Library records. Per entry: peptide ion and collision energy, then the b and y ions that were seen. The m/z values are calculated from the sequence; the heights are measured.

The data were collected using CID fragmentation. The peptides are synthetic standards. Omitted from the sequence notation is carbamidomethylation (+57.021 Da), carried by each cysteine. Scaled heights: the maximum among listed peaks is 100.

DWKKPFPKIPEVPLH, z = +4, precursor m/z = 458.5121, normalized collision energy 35
(156.077,15) y1;
(183.610,3) y3^2;
(186.773,2) b4^3;
(269.161,3) y2;
(279.655,1) b4^2;
(302.114,4) b2;
(328.182,1) b5^2;
(343.875,3) y9^3;
(346.192,21) y6^2;
(366.214,21) y3;
(380.890,4) b9^3;
(392.897,1) y10^3;
(401.716,3) b6^2;
(402.734,4) y7^2;
(413.241,4) b10^3;
(425.248,14) y11^3;
(430.208,100) b3;
(450.242,6) b7^2;
(465.282,3) y4;
(467.947,3) y12^3;
(489.278,16) b12^3;
(510.645,16) y13^3;
(514.290,6) b8^2;
(515.308,15) y9^2;
(521.629,12) b13^3;
(558.303,3) b4;
(559.324,6) b14^3;
(570.832,9) b9^2;
(572.671,11) y14^3;
(588.842,1) y10^2;
(594.325,2) y5;
(619.358,2) b10^2;
(637.369,6) y11^2;
(683.880,11) b11^2;
(691.377,7) y6;
(701.416,2) y12^2;
(733.414,7) b12^2;
(804.461,1) y7

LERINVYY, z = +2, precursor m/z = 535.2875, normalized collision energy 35
(182.081,31) y1;
(243.134,2) b2;
(345.145,64) y2;
(363.219,5) b6^2;
(399.235,5) b3;
(444.751,47) b7^2;
(512.319,10) b4;
(558.256,1) y4;
(626.362,10) b5;
(671.340,2) y5;
(725.430,93) b6;
(827.441,4) y6;
(888.494,100) b7

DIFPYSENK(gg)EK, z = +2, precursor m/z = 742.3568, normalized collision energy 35
(229.118,3) b2;
(376.187,6) b3;
(473.239,1) b4;
(506.241,2) y7^2;
(518.293,1) y3;
(554.767,100) y8^2;
(628.301,87) y9^2;
(632.336,4) y4;
(636.303,1) b5;
(684.843,6) y10^2;
(723.335,2) b6;
(761.379,4) y5;
(848.411,11) y6;
(852.377,1) b7;
(1011.474,5) y7;
(1108.527,55) y8;
(1208.558,1) b9;
(1255.595,3) y9;
(1337.601,2) b10

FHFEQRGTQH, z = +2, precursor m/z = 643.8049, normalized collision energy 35
(284.135,3) y2;
(285.135,67) b2;
(385.183,3) y3;
(432.203,30) b3;
(442.204,13) y4;
(501.741,29) y8^2;
(502.241,10) b8^2;
(561.246,32) b4;
(566.270,63) b9^2;
(570.271,73) y9^2;
(598.306,25) y5;
(689.304,6) b5;
(726.364,24) y6;
(845.405,11) b6;
(855.407,41) y7;
(902.427,6) b7;
(1002.475,100) y8;
(1003.474,44) b8;
(1131.533,71) b9

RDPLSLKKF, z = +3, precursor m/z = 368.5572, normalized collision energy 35
(166.086,6) y1;
(211.642,1) y3^2;
(268.184,6) y4^2;
(272.135,68) b2;
(285.156,3) b5^2;
(294.181,8) y2;
(311.700,15) y5^2;
(416.768,100) y7^2;
(422.276,7) y3;
(469.793,12) b8^2;
(482.272,12) b4;
(535.360,7) y4;
(569.304,4) b5;
(622.392,28) y5;
(682.388,4) b6;
(810.483,4) b7

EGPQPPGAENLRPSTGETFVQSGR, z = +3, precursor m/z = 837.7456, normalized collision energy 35
(412.183,2) b4;
(633.310,2) y12^2;
(711.360,5) y13^2;
(767.902,1) y14^2;
(794.416,2) y7;
(824.924,2) y15^2;
(889.445,5) y16^2;
(924.964,2) y17^2;
(953.474,5) y18^2;
(1002.001,17) y19^2;
(1050.527,100) y20^2;
(1265.612,2) y12

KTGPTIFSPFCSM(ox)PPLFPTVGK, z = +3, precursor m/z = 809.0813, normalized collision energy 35
(303.203,1) y3;
(429.758,5) y8^2;
(478.284,53) y9^2;
(501.303,16) y5;
(551.802,5) y10^2;
(595.318,7) y11^2;
(598.356,10) b6;
(618.808,4) b11^2;
(648.372,11) y6;
(662.324,7) b12^2;
(675.333,10) y12^2;
(735.841,37) b13^2;
(745.424,14) b7;
(761.456,3) y7;
(784.368,4) b14^2;
(797.394,19) y14^2;
(832.456,8) b8;
(840.910,11) y15^2;
(858.508,12) y8;
(889.436,6) b16^2;
(914.444,14) y16^2;
(929.509,2) b9;
(955.561,100) y9;
(962.970,18) b17^2;
(970.986,3) y17^2;
(1011.497,2) b18^2;
(1021.510,1) y18^2;
(1062.021,3) b19^2;
(1076.578,8) b10;
(1098.547,2) y20^2;
(1102.597,10) y10;
(1111.555,16) b20^2;
(1149.071,2) y21^2;
(1189.629,7) y11;
(1236.608,7) b11;
(1323.640,3) b12;
(1470.676,21) b13

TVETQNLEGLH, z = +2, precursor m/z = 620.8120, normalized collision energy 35
(201.123,4) b2;
(269.161,1) y2;
(326.182,14) y3;
(341.680,9) y6^2;
(405.709,3) y7^2;
(431.214,3) b4;
(455.225,100) y4;
(456.233,17) y8^2;
(520.754,39) y9^2;
(559.272,6) b5;
(568.309,13) y5;
(570.288,2) y10^2;
(673.315,4) b6;
(682.352,15) y6;
(786.399,5) b7;
(810.410,19) y7;
(911.458,2) y8;
(915.442,8) b8;
(1040.501,23) y9;
(1085.547,9) b10

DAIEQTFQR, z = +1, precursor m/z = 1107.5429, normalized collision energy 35
(450.246,1) y3;
(551.294,2) y4;
(658.304,2) b6;
(679.352,21) y5;
(808.395,2) y6;
(921.479,2) y7;
(992.516,100) y8

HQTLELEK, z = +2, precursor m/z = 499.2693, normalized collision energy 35
(147.113,6) y1;
(240.632,9) b4^2;
(266.125,28) b2;
(276.155,8) y2;
(305.153,4) b5^2;
(316.187,1) y5^2;
(361.695,2) b6^2;
(367.172,5) b3;
(389.239,31) y3;
(426.217,14) b7^2;
(430.740,5) y7^2;
(480.257,17) b4;
(518.282,7) y4;
(609.299,32) b5;
(631.366,12) y5;
(722.383,19) b6;
(732.414,100) y6;
(851.426,44) b7;
(860.472,64) y7